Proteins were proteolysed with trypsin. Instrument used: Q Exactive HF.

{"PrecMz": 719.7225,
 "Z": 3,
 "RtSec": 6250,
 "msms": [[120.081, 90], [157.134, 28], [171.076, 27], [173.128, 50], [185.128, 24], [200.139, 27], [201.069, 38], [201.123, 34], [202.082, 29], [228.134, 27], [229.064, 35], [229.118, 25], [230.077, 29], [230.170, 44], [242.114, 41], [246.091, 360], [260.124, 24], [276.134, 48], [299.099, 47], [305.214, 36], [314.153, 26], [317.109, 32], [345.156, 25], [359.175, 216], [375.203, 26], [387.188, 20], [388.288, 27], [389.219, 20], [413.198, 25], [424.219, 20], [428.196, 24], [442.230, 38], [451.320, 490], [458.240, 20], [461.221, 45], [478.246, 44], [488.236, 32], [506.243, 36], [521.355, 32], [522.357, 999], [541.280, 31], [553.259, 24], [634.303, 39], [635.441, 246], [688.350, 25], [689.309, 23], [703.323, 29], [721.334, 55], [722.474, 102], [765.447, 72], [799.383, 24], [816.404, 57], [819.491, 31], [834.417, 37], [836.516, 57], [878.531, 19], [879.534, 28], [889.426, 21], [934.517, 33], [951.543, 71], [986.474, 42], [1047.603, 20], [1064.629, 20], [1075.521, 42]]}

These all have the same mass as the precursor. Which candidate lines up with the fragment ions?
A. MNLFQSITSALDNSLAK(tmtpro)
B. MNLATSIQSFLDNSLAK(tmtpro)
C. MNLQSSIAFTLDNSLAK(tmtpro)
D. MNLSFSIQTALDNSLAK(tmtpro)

Candidate A: MNLFQSITSALDNSLAK(tmtpro). Totals of matched b and y ions: 13 for A, 9 for B, 9 for C and 9 for D.

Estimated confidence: 0.99
Fragment matches:
immonium F	120.081
int(AL-CO)	157.134
int(SI-CO)	173.128
int(AL)	185.128
int(NL-CO)	200.139
int(SI)	201.123
int(NS)	202.082
int(NL)	228.134
b2-NH3	229.064
int(LD)	229.118
int(DN)	230.077
int(TSA-H2O)	242.114
b2	246.091
int(TSA)	260.124
int(FQ)	276.134
int(DNS-H2O)	299.099
whole tag	305.214
int(DNS)	317.109
b3	359.175
int(NLF)	375.203
int(SALD)	387.188
int(LFQ)	389.219
y1	451.320
a4	478.246
b4-H2O	488.236
b4	506.243
y2	522.357
b5	634.303
y3	635.441
b6-H2O	703.323
b6	721.334
y4	722.474
b7-H2O	816.404
y5-NH3	819.491
b7	834.417
y5	836.516
y6-NH3	934.517
y6	951.543
y7-NH3	1047.603
y7	1064.629
b10-H2O	1075.521